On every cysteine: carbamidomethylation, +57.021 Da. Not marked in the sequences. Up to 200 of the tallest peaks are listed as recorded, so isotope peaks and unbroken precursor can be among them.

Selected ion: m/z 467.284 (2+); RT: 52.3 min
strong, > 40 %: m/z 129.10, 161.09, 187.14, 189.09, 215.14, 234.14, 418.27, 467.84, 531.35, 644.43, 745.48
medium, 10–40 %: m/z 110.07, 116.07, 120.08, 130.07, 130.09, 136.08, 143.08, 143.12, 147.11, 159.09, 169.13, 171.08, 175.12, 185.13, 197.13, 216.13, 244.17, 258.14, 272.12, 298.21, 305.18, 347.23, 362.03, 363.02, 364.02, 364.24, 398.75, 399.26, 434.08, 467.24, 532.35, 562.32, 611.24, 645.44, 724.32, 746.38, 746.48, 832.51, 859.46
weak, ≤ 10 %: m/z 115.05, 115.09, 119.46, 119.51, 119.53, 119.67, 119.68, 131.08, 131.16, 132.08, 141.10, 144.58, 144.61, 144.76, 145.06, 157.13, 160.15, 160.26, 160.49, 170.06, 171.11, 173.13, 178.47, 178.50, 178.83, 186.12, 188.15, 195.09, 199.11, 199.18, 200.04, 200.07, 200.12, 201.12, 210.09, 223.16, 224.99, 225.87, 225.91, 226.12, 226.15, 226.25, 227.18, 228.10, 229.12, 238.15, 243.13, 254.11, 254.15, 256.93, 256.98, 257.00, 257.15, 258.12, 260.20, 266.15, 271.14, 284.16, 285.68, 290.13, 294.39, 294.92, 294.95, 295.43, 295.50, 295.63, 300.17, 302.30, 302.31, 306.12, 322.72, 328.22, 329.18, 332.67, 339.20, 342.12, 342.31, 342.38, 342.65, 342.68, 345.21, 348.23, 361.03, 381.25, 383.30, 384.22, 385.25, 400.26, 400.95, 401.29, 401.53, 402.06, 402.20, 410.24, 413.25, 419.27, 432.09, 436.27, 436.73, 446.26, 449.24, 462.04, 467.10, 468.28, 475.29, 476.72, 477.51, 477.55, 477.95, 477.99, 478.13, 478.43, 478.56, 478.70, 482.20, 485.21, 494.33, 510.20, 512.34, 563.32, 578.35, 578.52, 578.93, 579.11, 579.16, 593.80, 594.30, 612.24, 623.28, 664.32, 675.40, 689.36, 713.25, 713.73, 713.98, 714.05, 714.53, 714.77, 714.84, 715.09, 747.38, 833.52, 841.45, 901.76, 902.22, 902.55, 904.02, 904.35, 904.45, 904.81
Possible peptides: {"TSTILALSK": "high"}
Modified residues: none | Matched intensity: 36% | Backbone bonds with an ion: 8 of 8 | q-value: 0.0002 | From protein: Replication factor C subunit 2 (A0A0F7SQV0) | Taxon: Phaffia rhodozyma | Measured neutral mass: 932.553 Da | Stretches of unproven order: none
Fragment annotation:
ion	m/z
y1-H2O	129.10
y1-NH3	130.09
y1	147.11
a2	161.09
b2-H2O	171.08
b2	189.09
y4-NH3^2	201.12
y2-H2O	216.13
y2	234.14
b3-H2O	272.12
b3	290.13
ILA internal	298.21
y6^2	322.72
TIL internal	328.22
y3	347.23
y3 13C	348.23
y7-H2O^2	364.24
TILA internal	399.26
TILA internal 13C	400.26
y4	418.27
y4 13C	419.27
y5	531.35
y5 13C	532.35
y6	644.43
y6 13C	645.44
y7	745.48
y7 13C	746.48
y8	832.51
y8 13C	833.52

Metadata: The sample analysed here came from Phaffia rhodozyma. Proteolysis: trypsin. Note that the data were acquired on Q Exactive HF-X with HCD fragmentation.